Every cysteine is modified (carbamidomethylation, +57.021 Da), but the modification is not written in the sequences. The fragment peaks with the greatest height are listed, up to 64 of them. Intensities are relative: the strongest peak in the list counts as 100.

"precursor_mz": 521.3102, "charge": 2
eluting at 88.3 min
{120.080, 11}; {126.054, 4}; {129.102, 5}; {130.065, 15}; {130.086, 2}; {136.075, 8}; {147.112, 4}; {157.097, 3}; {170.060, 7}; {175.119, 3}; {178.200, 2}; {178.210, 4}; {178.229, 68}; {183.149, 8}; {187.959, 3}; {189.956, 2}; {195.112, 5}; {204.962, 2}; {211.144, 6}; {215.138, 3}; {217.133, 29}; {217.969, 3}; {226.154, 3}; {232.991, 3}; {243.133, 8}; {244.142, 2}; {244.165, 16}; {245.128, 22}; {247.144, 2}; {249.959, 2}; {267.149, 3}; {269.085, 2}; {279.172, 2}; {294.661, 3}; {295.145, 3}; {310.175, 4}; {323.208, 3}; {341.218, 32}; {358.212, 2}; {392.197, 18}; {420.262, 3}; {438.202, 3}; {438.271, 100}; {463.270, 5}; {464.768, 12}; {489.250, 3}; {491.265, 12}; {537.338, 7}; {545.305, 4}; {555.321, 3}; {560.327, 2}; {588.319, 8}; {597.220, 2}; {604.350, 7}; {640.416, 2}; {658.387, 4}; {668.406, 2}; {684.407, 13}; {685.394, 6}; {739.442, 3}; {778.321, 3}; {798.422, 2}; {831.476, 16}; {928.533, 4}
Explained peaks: 147.11 y1, 244.17 y2, 341.22 y3, 438.27 y4, 537.34 y5, 684.41 y6, 831.48 y7, 928.53 y8, 464.77 y8²⁺, 211.14 b2, 358.21 b3, 604.35 b5, 129.10 y1-H2O, 130.09 y1-NH3, 226.15 y2-H2O, 323.21 y3-H2O, 420.26 y4-H2O, 183.15 a2, 195.11 internal PP, 217.13 internal PF-CO, 245.13 internal PF, 247.14 internal FV, 267.15 internal FF-CO, 295.15 internal FF, 392.20 internal PFF, 491.27 internal PFFV, 588.32 internal PFFVP, 120.08 imm. F
Sequences that fit:
  IPFFVPPPK | 99%
Explained intensity: 65% | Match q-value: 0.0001 | Order not fixed by the main ion series: none
Probable co-eluting peptide: RITPSLAYLEQIR (3+, m/z 520.64): 175.12 y1, 545.31 y4, 555.32 b5, 658.39 y5, 668.41 b6, 739.44 b7

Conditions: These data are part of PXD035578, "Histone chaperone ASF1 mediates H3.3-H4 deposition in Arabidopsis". The sample was taken from Arabidopsis thaliana. Sample details: strain: Col-0; method: IP-MS, 140 min gradient, Orbitrap. Protease used: trypsin. The fragmentation method was HCD.